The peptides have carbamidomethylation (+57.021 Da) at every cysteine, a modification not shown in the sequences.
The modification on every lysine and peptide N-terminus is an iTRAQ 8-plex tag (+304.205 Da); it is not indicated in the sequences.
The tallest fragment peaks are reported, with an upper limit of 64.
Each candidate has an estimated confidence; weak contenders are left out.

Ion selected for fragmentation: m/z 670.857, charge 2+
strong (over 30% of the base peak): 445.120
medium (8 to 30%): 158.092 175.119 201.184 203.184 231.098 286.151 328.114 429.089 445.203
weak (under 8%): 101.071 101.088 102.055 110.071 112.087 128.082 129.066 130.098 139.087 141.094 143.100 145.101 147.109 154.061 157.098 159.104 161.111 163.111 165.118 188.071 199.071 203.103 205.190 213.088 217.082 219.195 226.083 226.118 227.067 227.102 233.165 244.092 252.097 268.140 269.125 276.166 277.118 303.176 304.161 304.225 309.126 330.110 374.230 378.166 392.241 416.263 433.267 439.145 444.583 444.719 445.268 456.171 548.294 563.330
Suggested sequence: QDTEFIQR (prob. 0.50); alternatively QDTEFLQR (prob. 0.50)
Neutral mass: 1339.699 Da
Fragment matches, taking the likeliest candidate:
* 175.119 = y1
* 158.092 = y1-NH3
* 286.151 = y2-NH3
* 102.055 = E immonium
* 548.294 = b2
* 112.087 = R-NH3 immonium
* 433.267 = b1
* 101.071 = Q immonium
* 303.176 = y2
* 563.330 = y4
* 416.263 = y3

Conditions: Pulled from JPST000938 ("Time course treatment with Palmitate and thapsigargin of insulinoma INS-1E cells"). Origin (species): Rattus rattus. Experimental condition: material: INS-1E insulinoma cells; strain: INS-1E. Enzyme used for proteolysis: trypsin. MS/MS on LTQ Orbitrap Velos, fragmentation by HCD.